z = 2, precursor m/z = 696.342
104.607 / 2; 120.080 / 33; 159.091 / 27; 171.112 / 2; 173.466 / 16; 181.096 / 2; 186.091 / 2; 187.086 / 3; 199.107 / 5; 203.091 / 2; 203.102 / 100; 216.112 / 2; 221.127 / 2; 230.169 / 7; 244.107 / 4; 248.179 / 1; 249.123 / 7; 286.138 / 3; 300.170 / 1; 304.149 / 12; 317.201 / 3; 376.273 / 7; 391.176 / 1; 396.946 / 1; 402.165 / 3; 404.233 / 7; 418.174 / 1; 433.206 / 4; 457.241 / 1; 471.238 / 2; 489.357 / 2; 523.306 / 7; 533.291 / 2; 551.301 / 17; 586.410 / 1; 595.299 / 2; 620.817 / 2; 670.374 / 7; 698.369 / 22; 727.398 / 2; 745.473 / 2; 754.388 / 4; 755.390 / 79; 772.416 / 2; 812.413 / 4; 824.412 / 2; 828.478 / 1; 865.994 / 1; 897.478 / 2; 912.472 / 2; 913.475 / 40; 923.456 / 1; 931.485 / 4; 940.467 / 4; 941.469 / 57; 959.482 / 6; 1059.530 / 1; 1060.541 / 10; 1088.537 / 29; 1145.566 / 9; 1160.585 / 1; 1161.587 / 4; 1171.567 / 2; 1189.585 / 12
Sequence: (tmt)-SSFFGWFTPS
How sure: 99%
Also possible: n/a
Modifications: a TMT 6/10/11-plex tag on the N-terminus; Share of listed intensity explained: 84%; Taxon: Chaetomium thermophilum; Neutral mass: 1390.669 Da; Peptide ends: one end was not made by the enzyme
Peak assignments: {"imm. F": 120.080, "imm. W": 159.091, "int. TP-CO": 171.112, "int. TP-H2O": 181.096, "int. TP": 199.107, "y2": 203.102, "int. GW-CO": 216.112, "int. FT-CO": 221.127, "intact tag": 230.169, "int. GW": 244.107, "int. FT": 249.123, "y3-H2O": 286.138, "y3": 304.149, "b1": 317.201, "int. FGW": 391.176, "b2": 404.233, "y4-H2O": 433.206, "a3": 523.306, "b3-H2O": 533.291, "b3": 551.301, "a4": 670.374, "b4": 698.369, "a5": 727.398, "b5": 755.390, "a6": 913.475, "b6-H2O": 923.456, "b6": 941.469, "a7": 1060.541, "b7": 1088.537, "a8": 1161.587, "b8-H2O": 1171.567, "b8": 1189.585}

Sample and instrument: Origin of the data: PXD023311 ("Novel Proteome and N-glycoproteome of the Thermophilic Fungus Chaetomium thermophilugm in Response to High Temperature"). The sample is from Thermochaetoides thermophila. Digestion of the proteins employed trypsin. These are HCD spectra acquired on Q Exactive Plus.